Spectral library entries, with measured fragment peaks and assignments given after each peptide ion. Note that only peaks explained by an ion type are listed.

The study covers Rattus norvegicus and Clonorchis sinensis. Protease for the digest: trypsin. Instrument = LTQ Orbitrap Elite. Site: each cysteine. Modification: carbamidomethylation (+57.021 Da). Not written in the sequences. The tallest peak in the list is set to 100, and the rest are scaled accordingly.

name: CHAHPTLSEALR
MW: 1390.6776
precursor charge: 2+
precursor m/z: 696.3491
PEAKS
mz:110.07, abundance:100, ion:imm. H
mz:158.09, abundance:9, ion:y1-NH3
mz:171.11, abundance:5, ion:int PT-CO
mz:175.12, abundance:46, ion:y1
mz:181.11, abundance:10, ion:int HA-CO
mz:199.11, abundance:11, ion:int PT
mz:209.10, abundance:17, ion:int HA
mz:217.08, abundance:6, ion:int SE
mz:235.12, abundance:14, ion:int HP
mz:270.10, abundance:13, ion:a2
mz:288.12, abundance:8, ion:int SEA
mz:298.10, abundance:91, ion:b2
mz:351.12, abundance:7, ion:b3-H2O
mz:359.24, abundance:9, ion:y3
mz:369.13, abundance:51, ion:b3
mz:599.30, abundance:6, ion:int PTLSEA
mz:688.40, abundance:6, ion:y6
mz:789.45, abundance:6, ion:y7
mz:869.48, abundance:6, ion:y8-NH3
mz:886.50, abundance:61, ion:y8
mz:1023.56, abundance:12, ion:y9
mz:1094.60, abundance:8, ion:y10
P(correct): 0.99

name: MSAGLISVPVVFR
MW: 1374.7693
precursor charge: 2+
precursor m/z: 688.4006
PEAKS
mz:104.05, abundance:48, ion:imm. M
mz:120.08, abundance:35, ion:imm. F
mz:159.08, abundance:13, ion:int SA
mz:169.13, abundance:32, ion:int VP-CO
mz:171.12, abundance:15, ion:int GL
mz:175.12, abundance:77, ion:y1
mz:191.09, abundance:16, ion:a2
mz:197.13, abundance:67, ion:int VP
mz:201.07, abundance:31, ion:b2-H2O
mz:216.10, abundance:53, ion:int SAG
mz:219.08, abundance:29, ion:b2
mz:242.15, abundance:20, ion:int AGL
mz:247.15, abundance:12, ion:int VF
mz:272.11, abundance:28, ion:b3-H2O
mz:284.16, abundance:17, ion:int SVP
mz:290.12, abundance:16, ion:b3
mz:296.20, abundance:46, ion:int VPV
mz:305.17, abundance:21, ion:y2-NH3
mz:322.19, abundance:19, ion:y2
mz:329.19, abundance:27, ion:int SAGL
mz:347.14, abundance:27, ion:b4
mz:383.23, abundance:12, ion:int SVPV
mz:404.23, abundance:18, ion:y3-NH3
mz:421.26, abundance:12, ion:y3
mz:443.27, abundance:11, ion:int PVVF
mz:600.36, abundance:32, ion:y5-NH3
mz:617.38, abundance:79, ion:y5
mz:716.45, abundance:25, ion:y6
mz:803.48, abundance:100, ion:y7
mz:916.57, abundance:87, ion:y8
mz:1029.65, abundance:15, ion:y9
mz:1086.68, abundance:27, ion:y10
mz:1157.71, abundance:21, ion:y11
P(correct): 0.99

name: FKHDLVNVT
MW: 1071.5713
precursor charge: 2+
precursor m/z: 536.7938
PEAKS
mz:102.06, abundance:10, ion:y1-H2O
mz:110.07, abundance:100, ion:imm. H
mz:120.07, abundance:45, ion:y1
mz:120.08, abundance:56, ion:imm. F
mz:201.12, abundance:24, ion:y2-H2O
mz:219.13, abundance:17, ion:y2
mz:264.63, abundance:11, ion:b4 2+
mz:276.17, abundance:14, ion:b2
mz:361.71, abundance:8, ion:b6-H2O 2+
mz:366.18, abundance:48, ion:int HDL
mz:381.19, abundance:14, ion:int KHD
mz:395.22, abundance:19, ion:b3-H2O
mz:413.24, abundance:11, ion:b3
mz:465.24, abundance:29, ion:int HDLV
mz:494.27, abundance:9, ion:int KHDL
mz:510.25, abundance:12, ion:b4-H2O
mz:528.25, abundance:57, ion:b4
mz:613.35, abundance:18, ion:a5
mz:623.33, abundance:9, ion:b5-H2O
mz:641.34, abundance:43, ion:b5
mz:712.41, abundance:10, ion:a6
mz:722.40, abundance:8, ion:b6-H2O
mz:740.41, abundance:22, ion:b6
mz:854.45, abundance:15, ion:b7
P(correct): 0.99